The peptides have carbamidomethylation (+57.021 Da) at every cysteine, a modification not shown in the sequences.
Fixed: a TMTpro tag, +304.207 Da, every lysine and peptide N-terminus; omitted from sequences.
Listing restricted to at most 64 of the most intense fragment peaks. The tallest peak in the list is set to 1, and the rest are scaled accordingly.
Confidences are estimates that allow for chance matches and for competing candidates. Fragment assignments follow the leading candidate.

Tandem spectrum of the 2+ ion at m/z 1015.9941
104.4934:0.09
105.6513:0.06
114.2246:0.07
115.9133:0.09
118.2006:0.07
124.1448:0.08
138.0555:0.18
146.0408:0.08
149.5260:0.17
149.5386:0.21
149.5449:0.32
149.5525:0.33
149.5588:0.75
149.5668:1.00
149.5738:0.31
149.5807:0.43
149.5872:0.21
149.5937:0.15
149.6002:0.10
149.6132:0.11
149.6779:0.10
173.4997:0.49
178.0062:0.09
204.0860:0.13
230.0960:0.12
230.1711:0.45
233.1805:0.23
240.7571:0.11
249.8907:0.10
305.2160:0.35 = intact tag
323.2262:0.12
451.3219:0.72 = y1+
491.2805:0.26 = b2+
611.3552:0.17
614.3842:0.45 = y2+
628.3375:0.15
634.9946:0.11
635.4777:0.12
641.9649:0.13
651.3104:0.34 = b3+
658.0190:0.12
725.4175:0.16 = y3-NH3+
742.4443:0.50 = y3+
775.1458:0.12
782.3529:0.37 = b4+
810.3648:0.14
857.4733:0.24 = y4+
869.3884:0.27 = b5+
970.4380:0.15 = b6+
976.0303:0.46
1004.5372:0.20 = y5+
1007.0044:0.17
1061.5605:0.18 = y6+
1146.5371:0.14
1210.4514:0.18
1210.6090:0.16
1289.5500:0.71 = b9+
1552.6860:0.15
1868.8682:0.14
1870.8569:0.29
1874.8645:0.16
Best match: GECMSTGFDQYK - near certain
Molecular formula: C75[13C]14H137N17[15N]4O28S2; Calculated mass: 2029.9734 Da; Mass error: +0.1 ppm; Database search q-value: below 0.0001; Observed mass: 2029.974 Da; Residues the ladder does not order: G1-E2

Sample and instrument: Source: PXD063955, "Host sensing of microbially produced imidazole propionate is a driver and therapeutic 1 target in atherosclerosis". Species of origin: Mus musculus. Digestion of the proteins employed trypsin. Fragmentation: HCD; instrument: Orbitrap Fusion.